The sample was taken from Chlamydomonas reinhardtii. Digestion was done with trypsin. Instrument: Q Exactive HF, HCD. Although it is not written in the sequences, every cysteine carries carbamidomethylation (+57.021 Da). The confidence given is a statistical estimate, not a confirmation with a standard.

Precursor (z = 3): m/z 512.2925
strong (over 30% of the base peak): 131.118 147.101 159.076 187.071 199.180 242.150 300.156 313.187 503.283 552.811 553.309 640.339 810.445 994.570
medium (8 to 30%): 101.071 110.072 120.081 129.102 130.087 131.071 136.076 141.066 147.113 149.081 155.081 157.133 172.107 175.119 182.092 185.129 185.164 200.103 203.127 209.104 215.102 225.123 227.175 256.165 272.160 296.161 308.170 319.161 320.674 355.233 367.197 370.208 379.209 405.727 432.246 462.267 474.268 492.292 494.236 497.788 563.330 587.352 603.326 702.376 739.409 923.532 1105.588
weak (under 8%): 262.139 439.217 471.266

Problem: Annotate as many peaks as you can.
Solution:
  147.113 y1 +K
  262.139 y2 +D
  319.161 y3 +G
  432.246 y4 +L
  503.283 y5 +A
  640.339 y6 +H
  320.674 y6++
  739.409 y7 +V
  370.208 y7++
  810.445 y8 +A
  405.727 y8++
  923.532 y9 +L
  462.267 y9++
  994.570 y10 +A
  497.788 y10++
  187.071 b2 +DA
  300.156 b3 +I
  129.102 y1-H2O
  130.087 y1-NH3
  552.811 y11-H2O++
  553.309 y11-NH3++
  159.076 a2
  272.160 a3
  157.133 internal AI-CO
  172.107 internal QA-CO
  185.129 internal AI
  199.180 internal II-CO
  200.103 internal QA
  209.104 internal HA
  227.175 internal II
  242.150 internal IQ
  256.165 internal ALA
  308.170 internal AVH
  313.187 internal IQA
  355.233 internal IIQ
  379.209 internal AVHA
  101.071 Q immonium
  110.072 H immonium

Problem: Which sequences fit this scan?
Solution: DAIIQALAVHALGDK [confident, 99%]